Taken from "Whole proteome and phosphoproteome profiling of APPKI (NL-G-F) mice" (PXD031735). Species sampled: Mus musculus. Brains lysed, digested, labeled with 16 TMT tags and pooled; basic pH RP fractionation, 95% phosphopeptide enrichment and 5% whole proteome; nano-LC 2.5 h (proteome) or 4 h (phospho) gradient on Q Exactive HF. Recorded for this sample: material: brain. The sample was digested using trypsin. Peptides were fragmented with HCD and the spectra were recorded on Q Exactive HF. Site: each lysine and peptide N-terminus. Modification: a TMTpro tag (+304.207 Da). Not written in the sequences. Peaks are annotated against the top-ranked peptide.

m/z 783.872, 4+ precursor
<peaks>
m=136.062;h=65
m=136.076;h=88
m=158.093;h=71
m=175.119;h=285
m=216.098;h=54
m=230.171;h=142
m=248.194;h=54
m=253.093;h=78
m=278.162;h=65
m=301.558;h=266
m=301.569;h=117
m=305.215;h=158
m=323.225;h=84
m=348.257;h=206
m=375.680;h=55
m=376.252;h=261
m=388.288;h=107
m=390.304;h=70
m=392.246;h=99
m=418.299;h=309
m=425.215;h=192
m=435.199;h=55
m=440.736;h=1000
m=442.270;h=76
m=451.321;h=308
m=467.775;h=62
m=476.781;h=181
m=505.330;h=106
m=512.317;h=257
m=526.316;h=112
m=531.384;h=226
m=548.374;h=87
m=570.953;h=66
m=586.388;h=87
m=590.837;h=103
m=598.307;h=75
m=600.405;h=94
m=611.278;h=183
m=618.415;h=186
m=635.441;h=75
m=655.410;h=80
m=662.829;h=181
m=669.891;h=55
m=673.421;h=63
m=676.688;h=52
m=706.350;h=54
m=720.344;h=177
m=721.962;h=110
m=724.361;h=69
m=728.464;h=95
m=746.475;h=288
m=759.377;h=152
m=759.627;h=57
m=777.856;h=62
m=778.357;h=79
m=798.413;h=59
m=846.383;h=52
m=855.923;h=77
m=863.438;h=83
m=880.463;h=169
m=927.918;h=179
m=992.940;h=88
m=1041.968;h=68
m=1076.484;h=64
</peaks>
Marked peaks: y1 (175.119); y3 (425.215); y5 (611.278); y7 (880.463); y7^2 (440.736); y10^2 (598.307); y11^2 (662.829); y12^2 (720.344); y13^2 (777.856); y14^2 (846.383); y15^2 (927.918); y17^2 (1041.968); b1 (418.299); b2 (531.384); b3 (618.415); b4 (746.475); b5^2 (442.270); y1-17 (158.093); y6-17^2 (375.680); y7-17 (863.438); y18-98^2 (1076.484); b3-18 (600.405); b4-18 (728.464); b6-98^2 (476.781); b7-98^2 (526.316); b8-98^2 (590.837); b11-98^2 (798.413); b12-98^2 (855.923); a1 (390.304); parent-98^4 (759.377); int SQ (216.098); int HD (253.093); Imm-Y (136.076); whole tag (305.215); parent-98^4+i (759.627); y13^2+i (778.357)
What it could be:
#1 LLSQHS[Phospho]VEYHDDELSDLRGESYR	99%
Formula: C125[13C]7H204N35[15N]2O49P
Bond coverage: 16 of 22
Protein match: 480-kDa ankyrinG (Ank3, W6PPR4)
Protein positions: 2430-2452
Neutral mass: 3131.459 Da